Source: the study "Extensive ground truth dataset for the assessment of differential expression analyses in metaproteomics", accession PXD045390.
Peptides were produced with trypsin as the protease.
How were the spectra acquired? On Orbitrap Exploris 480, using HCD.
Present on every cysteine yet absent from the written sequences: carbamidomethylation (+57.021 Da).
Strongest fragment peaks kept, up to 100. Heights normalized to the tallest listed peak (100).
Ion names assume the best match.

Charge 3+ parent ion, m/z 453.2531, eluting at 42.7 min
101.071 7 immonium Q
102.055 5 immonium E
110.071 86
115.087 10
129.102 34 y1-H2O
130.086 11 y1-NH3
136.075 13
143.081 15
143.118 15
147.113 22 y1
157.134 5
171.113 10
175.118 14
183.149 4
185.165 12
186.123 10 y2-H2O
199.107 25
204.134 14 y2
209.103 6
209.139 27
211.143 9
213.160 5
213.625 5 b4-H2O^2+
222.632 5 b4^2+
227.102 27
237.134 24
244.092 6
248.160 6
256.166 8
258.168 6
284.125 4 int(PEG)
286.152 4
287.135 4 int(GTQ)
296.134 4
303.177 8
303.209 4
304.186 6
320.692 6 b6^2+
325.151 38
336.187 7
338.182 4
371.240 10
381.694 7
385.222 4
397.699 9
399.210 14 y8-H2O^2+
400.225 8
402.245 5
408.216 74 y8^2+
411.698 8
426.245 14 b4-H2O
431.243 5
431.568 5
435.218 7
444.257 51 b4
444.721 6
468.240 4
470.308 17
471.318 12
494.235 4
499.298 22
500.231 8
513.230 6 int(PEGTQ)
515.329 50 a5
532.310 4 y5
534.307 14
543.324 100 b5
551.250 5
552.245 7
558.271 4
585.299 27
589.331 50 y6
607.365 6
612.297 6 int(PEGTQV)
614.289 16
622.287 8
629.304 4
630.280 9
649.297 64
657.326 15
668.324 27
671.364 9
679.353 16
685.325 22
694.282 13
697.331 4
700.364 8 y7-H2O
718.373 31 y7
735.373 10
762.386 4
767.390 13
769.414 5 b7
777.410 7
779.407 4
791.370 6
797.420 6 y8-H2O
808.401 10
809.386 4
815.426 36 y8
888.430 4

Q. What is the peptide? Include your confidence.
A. SRVTVPEGTQVGK
Assignment confidence: secure, 99%
Another precursor seems to contribute: RLDDNAHVM[+15.9949]LR, charge 3, m/z 452.57; its peaks: y1 175.12, b3 385.22, y4 534.31, b5 614.29, y5 671.36, b6 685.33